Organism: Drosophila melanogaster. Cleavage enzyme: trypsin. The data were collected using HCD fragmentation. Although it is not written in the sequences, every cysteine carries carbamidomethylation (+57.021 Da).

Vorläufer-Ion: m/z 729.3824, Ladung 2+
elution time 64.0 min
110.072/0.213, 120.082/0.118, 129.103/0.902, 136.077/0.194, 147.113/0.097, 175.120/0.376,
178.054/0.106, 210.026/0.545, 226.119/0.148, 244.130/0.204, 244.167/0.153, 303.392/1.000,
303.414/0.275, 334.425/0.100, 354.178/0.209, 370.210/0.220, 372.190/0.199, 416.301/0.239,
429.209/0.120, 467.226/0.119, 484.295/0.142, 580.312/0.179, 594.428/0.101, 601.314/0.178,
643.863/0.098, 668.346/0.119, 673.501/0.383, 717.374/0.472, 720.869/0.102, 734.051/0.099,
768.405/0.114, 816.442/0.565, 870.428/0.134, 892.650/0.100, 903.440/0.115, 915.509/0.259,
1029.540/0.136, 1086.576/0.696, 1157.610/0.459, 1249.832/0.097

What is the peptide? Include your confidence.
GDKAGNVVHLYER
Confidence: 99%

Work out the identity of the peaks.
ion	m/z
y1	175.12
y3	467.23
y4	580.31
y5	717.37
y6	816.44
y7	915.51
y8	1029.54
y9	1086.58
y10	1157.61
b4	372.19
b5	429.21
b4-H2O	354.18
p-NH3²⁺	720.87
int. DK	244.13
int. GNVV	370.21
immonium H	110.07
immonium Y	136.08

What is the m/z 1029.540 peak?
m/z 1029.540, ion y8, the last 8 residues (NVVHLYER), charge 1+.

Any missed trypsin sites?
Uncut after K3; total 1.

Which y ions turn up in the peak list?
y1, y3, y4, y5, y6, y7, y8, y9 and y10.

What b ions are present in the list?
b4 and b5.